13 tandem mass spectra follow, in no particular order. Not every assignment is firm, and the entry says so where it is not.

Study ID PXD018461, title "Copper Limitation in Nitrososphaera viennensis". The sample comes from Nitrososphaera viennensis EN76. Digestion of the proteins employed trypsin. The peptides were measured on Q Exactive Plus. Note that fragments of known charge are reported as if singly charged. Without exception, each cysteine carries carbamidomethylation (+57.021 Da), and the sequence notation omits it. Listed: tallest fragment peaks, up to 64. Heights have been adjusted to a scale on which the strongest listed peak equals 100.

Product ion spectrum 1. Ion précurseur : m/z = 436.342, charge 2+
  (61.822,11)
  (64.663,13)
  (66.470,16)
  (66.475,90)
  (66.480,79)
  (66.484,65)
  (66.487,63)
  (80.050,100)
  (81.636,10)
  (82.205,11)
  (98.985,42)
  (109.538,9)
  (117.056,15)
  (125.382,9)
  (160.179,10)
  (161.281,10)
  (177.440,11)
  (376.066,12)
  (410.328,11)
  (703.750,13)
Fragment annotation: no assignments
Top hit: no confident match

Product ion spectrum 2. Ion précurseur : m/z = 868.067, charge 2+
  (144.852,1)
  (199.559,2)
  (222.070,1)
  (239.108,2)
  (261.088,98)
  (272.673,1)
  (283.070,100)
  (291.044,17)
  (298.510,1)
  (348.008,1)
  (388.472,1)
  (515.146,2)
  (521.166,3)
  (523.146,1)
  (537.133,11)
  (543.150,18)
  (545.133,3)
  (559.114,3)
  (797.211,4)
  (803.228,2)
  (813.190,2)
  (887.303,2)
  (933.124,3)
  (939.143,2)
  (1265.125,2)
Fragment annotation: no assignments
Top hit: unknown

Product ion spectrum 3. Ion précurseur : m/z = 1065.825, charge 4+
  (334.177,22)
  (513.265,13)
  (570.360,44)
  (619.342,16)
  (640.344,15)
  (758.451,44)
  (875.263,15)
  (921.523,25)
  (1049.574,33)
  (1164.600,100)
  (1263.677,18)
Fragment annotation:
  758.451 y7
  921.523 y8
  1049.574 y9
  1164.600 y10
  1263.677 y11
  513.265 b5
  619.342 b12-H2O++
  334.177 YGI internal
Top hit: GNILDIGKETITVEITGTPDKIDAFKNLVDQYGITQLAR
Conf.: toss-up

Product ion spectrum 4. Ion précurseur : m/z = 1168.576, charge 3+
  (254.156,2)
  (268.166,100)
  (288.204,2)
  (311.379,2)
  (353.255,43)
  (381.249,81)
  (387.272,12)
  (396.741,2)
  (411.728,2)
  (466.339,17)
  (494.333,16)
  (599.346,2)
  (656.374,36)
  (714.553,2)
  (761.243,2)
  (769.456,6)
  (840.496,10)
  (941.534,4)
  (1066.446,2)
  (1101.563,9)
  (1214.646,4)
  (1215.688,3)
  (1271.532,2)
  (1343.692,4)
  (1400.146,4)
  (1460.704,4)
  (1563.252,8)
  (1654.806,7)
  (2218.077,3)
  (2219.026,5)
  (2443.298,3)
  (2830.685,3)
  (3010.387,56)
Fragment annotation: no assignments
Top hit: unidentified

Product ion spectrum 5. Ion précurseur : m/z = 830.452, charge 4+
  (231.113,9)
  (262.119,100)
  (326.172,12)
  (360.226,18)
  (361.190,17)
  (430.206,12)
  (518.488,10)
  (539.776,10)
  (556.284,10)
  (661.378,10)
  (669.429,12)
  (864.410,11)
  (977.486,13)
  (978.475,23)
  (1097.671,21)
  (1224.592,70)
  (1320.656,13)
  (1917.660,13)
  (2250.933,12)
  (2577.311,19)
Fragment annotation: no assignments
Top hit: unassigned

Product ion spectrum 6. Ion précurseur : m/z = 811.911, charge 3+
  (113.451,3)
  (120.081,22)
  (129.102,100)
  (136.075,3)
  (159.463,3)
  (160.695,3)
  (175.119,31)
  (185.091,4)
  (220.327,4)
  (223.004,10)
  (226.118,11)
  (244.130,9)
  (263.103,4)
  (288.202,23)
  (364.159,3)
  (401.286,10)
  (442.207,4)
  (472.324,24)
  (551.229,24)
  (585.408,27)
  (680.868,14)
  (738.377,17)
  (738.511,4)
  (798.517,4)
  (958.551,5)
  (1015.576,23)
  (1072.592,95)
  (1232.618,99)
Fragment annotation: no assignments
Top hit: none found

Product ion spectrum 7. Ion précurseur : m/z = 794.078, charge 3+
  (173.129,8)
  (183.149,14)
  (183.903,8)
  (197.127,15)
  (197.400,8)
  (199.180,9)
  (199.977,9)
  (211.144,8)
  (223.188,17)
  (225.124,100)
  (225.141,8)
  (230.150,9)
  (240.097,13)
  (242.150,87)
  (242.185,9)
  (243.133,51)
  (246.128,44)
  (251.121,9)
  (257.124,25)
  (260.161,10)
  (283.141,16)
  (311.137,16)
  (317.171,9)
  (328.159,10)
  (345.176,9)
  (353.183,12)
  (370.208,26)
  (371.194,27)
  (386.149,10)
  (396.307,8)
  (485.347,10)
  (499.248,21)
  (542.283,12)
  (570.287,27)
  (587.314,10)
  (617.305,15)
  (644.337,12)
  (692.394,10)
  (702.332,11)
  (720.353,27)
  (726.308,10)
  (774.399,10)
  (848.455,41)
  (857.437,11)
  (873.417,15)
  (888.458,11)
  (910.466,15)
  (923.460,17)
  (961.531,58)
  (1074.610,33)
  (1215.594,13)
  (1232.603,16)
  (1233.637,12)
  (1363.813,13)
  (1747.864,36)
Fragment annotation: no assignments
Top hit: not identified

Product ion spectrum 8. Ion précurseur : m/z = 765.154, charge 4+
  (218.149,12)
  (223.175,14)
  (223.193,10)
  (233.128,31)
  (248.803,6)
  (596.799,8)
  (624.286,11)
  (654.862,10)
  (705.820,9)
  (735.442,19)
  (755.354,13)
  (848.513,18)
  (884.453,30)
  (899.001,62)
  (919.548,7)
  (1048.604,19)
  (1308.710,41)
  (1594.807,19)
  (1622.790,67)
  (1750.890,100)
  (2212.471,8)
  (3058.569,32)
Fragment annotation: no assignments
Top hit: unidentified

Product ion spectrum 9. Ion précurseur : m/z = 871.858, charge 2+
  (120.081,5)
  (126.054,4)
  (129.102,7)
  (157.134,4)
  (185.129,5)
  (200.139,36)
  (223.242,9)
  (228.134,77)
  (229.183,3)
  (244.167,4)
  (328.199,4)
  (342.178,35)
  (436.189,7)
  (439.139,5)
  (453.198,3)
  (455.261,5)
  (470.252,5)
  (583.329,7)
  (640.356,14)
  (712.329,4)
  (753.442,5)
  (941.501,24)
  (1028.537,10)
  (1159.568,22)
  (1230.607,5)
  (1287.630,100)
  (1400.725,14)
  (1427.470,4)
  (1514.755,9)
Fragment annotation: no assignments
Top hit: no reliable match

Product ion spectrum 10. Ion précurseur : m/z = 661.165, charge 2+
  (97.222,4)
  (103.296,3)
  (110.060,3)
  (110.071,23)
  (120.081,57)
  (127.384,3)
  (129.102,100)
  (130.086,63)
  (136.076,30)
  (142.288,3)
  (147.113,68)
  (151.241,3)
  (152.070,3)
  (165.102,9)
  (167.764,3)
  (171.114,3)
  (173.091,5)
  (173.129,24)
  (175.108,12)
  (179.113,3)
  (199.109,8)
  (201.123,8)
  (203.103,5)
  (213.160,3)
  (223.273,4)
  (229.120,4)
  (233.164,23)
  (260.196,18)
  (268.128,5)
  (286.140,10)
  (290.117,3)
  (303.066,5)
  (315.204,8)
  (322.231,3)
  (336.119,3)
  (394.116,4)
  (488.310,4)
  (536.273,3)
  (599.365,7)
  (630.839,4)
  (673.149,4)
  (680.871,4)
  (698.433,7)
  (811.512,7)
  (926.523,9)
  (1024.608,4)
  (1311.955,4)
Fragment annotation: no assignments
Top hit: not identified

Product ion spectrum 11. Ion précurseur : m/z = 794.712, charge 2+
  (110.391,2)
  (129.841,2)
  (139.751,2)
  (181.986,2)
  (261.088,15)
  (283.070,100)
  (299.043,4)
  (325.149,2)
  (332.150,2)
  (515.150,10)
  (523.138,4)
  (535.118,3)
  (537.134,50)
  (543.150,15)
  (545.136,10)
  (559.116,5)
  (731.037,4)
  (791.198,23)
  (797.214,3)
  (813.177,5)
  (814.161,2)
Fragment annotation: no assignments
Top hit: no peptide assigned

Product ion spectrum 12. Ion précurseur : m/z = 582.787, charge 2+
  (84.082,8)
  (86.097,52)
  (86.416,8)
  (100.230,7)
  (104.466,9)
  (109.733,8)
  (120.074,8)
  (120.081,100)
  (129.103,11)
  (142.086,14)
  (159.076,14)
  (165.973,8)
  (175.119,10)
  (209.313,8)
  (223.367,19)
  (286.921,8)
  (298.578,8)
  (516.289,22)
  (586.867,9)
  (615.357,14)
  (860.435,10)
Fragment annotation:
  175.119 y1
  516.289 y5
  615.357 y6
  159.076 b2
  120.081 Imm-F
Top hit: TGFDEVAQAAR
Conf.: very likely
Formula: C49H77N15O18 | Bonds covered: 4 of 10 | Taxon: Nitrososphaera viennensis | Order taken from the database: T1-G2, F3-E5, A7-A10

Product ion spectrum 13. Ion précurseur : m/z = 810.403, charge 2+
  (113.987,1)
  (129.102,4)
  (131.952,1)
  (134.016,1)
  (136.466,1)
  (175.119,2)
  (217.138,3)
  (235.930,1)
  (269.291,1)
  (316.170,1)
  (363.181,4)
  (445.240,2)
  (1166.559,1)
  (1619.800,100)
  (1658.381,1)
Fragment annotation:
  175.119 y1
  363.181 y3
  445.240 y7++
  316.170 b3
  217.138 a2
  1619.800 parent
Top hit: MIATAGADRLQEGMR
Conf.: very likely
Formula: C65H114N22O22S2 | Bonds covered: 4 of 14 | Taxon: Nitrososphaera viennensis | Order taken from the database: M1-A3, T4-D8, R9-E12, G13-M14